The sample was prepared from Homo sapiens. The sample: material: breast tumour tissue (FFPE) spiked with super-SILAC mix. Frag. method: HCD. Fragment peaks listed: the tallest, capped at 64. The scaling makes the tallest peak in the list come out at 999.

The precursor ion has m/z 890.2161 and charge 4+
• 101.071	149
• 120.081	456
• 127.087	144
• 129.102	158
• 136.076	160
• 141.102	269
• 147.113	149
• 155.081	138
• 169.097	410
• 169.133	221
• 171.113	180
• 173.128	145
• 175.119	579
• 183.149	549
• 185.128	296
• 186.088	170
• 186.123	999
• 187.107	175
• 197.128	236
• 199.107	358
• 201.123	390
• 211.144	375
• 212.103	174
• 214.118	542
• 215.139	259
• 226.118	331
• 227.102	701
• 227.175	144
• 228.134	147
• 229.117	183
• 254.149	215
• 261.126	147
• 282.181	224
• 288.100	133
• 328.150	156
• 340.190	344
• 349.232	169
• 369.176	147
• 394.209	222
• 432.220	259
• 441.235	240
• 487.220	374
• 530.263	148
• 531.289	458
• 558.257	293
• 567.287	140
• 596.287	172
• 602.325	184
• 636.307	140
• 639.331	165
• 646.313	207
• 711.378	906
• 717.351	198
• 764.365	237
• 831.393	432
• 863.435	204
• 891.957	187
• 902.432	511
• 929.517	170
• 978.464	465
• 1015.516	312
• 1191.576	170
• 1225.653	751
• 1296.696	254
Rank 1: NVPAGPAGGQQVDLASVLTPEIM(+15.99)APILANADVQER - 0.90
Modified residues: oxidation on M23 | Chemical formula: C153H253N43O52S | Calculated monoisotopic mass: 3556.8195 Da | Explained intensity: 43%
Matched peaks: {"175.12": "y1", "432.22": "y3", "531.29": "y4", "646.31": "y5", "717.35": "y6", "831.39": "y7", "902.43": "y8", "1015.52": "y9", "1225.65": "y11", "1296.70": "y12", "891.96": "y16^2+", "214.12": "b2", "1191.58": "b13", "186.12": "a2", "186.09": "AGG internal", "226.12": "PAG internal", "282.18": "API internal", "328.15": "TPE internal", "394.21": "PAGPA internal", "441.24": "LTPE internal", "487.22": "PEIM(+15.99) internal", "558.26": "PEIM(+15.99)A internal", "101.07": "imm. Q"}